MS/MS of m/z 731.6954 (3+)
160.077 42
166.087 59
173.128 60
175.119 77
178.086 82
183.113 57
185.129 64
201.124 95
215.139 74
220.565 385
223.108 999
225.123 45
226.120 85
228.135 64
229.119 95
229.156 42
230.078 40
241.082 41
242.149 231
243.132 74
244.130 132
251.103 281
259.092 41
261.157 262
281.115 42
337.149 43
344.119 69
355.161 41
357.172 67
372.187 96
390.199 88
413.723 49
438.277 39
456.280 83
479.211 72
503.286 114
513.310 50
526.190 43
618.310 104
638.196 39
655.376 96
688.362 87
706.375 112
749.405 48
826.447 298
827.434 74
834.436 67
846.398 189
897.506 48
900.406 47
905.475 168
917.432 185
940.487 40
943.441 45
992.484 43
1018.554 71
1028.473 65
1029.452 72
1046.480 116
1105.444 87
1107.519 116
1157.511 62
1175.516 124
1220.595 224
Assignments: y2 +NK 261.157, y3 +E 390.199, y4 +L 503.286, y5 +D 618.310, y7 +NN 846.398, y8 +A 917.432, y9 +E 1046.480, y10 +E 1175.516, b2 +SY 251.103, b4 +LD 479.211, b6 +KV 706.375, b7 +Q 834.436, b8 +A 905.475, b9 +L 1018.554, y2-NH3 244.130, y3-H2O 372.187, y8-NH3 900.406, y9-H2O 1028.473, y9-NH3 1029.452, y10-H2O 1157.511, b6-H2O 688.362, a2 223.108, AL internal 185.129, LD-CO internal 201.124, LE-CO internal 215.139, LE-H2O internal 225.123, VQ internal 228.135, LD internal 229.119, ND internal 230.078, EE-H2O internal 241.082, LE internal 243.132, EE internal 259.092, NND internal 344.119, LDKV internal 456.280
Candidate: SYLDKVQALEEANNDLENK, confident, 99%
Elemental formula: C93H149N25O36 | Error: +2.1 ppm | Species: Homo sapiens | Measured neutral mass: 2192.064 Da | Cleavage: one end was not made by the enzyme | Order taken from the database: S1-Y2, L3-D4, K5-V6, N18-K19

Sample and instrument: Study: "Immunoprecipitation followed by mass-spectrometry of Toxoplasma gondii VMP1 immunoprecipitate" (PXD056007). Sample from Toxoplasma gondii RH. Sample conditions: strain: RH TIR1; material: tachyzoites grown in human foreskin fibroblasts; genotype: parental (RHTIR1); treatment: no auxin (IAA); time: 48 h post-infection; extract: anti-HA immunoprecipitate. Peptides were generated by digestion with trypsin. How were the spectra acquired? On Q Exactive HF, using HCD.